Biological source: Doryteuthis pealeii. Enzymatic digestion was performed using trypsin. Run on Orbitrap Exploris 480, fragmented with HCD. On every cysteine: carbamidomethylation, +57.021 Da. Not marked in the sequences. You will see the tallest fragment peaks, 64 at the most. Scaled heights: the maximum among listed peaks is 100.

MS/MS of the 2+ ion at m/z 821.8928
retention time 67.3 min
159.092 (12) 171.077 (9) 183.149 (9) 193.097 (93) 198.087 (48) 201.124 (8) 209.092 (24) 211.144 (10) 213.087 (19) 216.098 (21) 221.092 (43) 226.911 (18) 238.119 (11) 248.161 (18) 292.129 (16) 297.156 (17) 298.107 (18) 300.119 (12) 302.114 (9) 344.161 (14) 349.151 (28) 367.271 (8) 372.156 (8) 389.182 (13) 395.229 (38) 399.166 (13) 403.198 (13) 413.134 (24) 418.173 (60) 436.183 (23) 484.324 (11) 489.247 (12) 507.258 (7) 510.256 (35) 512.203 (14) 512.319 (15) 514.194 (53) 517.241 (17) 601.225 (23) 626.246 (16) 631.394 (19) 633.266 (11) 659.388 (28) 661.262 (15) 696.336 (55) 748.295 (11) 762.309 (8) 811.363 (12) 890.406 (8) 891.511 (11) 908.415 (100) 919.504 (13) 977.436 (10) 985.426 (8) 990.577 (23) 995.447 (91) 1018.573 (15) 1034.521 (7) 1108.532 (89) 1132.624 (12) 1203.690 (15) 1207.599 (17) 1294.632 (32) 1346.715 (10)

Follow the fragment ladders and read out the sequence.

The uncharged mass of the precursor at m/z 821.8928 (2+) is 1641.771 Da.

Start at 19.018 (water plus a proton) and follow the y series from the C-terminus:
y2 248.161: +229.143 = a gap that fits K + T (order open)
y3 395.229: +147.068 = F
y4 510.256: +115.027 = D
y5 696.336: +186.080 = W
y6 811.363: +115.027 = D
y7 908.415: +97.052 = P
y8 995.447: +87.032 = S
y9 1108.532: +113.085 = L/I
y10 1207.599: +99.067 = V
y11 1294.632: +87.033 = S
What remains between the final y ion and the whole peptide (MH+)? 348.15 = a gap, left open

The b-ion series, read from the N-terminus, with a start of 1.007 (one proton):
b2 221.092: +220.085 = a gap that fits G + Y (order open)
b3 349.151: +128.059 = Q
b4 436.183: +87.032 = S

The steps fix (220.085 Da)QSVLSPDWDF(229.143 Da), where a mass stands for residues that they leave open. Each L may be isoleucine.

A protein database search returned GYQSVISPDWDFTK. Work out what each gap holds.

The gap of 220.085 is GY, calculated 220.085.
The gap of 229.143 is TK, calculated 229.143.
The peptide's calculated mass is 1641.767 Da.

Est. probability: 99%
Assigned peaks: [(159.092, "imm. W"), (193.097, "a2"), (198.087, "internal QS-H2O"), (201.124, "internal IS"), (213.087, "internal PD"), (216.098, "internal QS"), (221.092, "b2"), (248.161, "y2"), (292.129, "internal YQ"), (300.119, "internal SPD"), (302.114, "internal DW"), (349.151, "b3"), (395.229, "y3"), (399.166, "internal PDW"), (418.173, "b4-H2O"), (436.183, "b4"), (510.256, "y4"), (514.194, "internal PDWD"), (517.241, "b5-H2O"), (661.262, "internal PDWDF"), (696.336, "y5"), (762.309, "internal PDWDFT"), (811.363, "y6"), (890.406, "y7-H2O"), (908.415, "y7"), (977.436, "y8-H2O"), (995.447, "y8"), (1108.532, "y9"), (1207.599, "y10"), (1294.632, "y11")]